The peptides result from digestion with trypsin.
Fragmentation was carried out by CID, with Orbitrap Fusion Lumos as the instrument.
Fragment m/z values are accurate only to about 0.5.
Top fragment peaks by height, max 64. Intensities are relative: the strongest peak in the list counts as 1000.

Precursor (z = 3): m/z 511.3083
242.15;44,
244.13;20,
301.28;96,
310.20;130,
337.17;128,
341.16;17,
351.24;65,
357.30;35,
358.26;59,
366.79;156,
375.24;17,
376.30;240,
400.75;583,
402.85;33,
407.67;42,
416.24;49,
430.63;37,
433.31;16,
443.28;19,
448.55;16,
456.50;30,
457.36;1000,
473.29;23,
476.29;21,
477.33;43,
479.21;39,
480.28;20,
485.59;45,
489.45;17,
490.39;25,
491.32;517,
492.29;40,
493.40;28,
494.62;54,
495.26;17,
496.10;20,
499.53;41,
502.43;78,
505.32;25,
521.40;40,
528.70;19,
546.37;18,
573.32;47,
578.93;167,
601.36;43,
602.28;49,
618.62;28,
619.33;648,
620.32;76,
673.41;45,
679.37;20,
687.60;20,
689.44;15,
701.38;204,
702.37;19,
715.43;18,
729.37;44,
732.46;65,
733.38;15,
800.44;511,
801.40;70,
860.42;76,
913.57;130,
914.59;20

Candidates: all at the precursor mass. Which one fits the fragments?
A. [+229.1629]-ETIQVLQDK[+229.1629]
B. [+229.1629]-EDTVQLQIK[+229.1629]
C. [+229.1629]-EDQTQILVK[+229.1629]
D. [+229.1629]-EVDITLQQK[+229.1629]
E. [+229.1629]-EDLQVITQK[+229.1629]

A fits best. b and y ions matched to peaks: 12 for A, 3 for B, 4 for C, 3 for D and 3 for E.

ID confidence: 0.99
Ion assignments:
ion	m/z
y1	376.30
y2	491.32
y3	619.33
y3^2	310.20
y4	732.46
y4^2	366.79
y5^2	416.24
b3	573.32
b4	701.38
b4^2	351.24
b5	800.44
b5^2	400.75
b6	913.57
b6^2	457.36
b7^2	521.40
b8^2	578.93
y2-18	473.29
y3-18	601.36
y3-17	602.28
y2 M+1	492.29
y3 M+1	620.32
b4 M+1	702.37
y4 M+1	733.38
b5 M+1	801.40
b6 M+1	914.59